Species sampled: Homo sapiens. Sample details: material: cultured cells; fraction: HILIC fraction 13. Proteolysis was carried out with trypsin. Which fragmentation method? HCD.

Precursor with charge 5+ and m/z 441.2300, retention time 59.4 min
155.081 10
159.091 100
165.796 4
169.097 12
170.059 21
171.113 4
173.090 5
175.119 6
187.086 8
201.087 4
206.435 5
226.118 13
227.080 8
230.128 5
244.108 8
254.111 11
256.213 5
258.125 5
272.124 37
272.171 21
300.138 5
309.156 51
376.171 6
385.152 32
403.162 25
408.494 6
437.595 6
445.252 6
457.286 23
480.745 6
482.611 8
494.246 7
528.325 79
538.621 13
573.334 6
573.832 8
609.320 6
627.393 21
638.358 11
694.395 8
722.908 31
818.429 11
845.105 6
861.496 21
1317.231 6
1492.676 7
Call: EAAMPAWGLEQRPHVAGKPR with an M+1 precursor
Reliability: 85%
Lower-ranked matches: EAAMPAWGLEQ[+0.9840]RPHVAGKPR (5%)
Mods: none | Molecular formula: C97H153N31O26S | Monoisotopic mass: 2200.1324 Da | Bond coverage: 12 of 19 | Protein: Protein CUSTOS (CUSTOS, Q96C57) | Location: 28-47 | Organism: Homo sapiens | Precursor neutral mass: 2201.114 Da (M+1 peak)
Peaks accounted for (top candidate): [(159.091, "imm W"), (169.097, "internal PA"), (171.113, "internal GL"), (173.090, "a_2"), (175.119, "y_1"), (201.087, "b_2"), (230.128, "internal AW-28"), (244.108, "internal WG"), (254.111, "b_3-18"), (258.125, "internal AW"), (272.124, "b_3"), (272.171, "y_2"), (300.138, "internal AMP"), (385.152, "b_4-18"), (403.162, "b_4"), (457.286, "y_4"), (528.325, "y_5"), (573.334, "y_10(2+)"), (573.832, "y_10(2+) 13C"), (627.393, "y_6"), (694.395, "y_12(2+)"), (722.908, "y_13(2+)"), (861.496, "y_8")]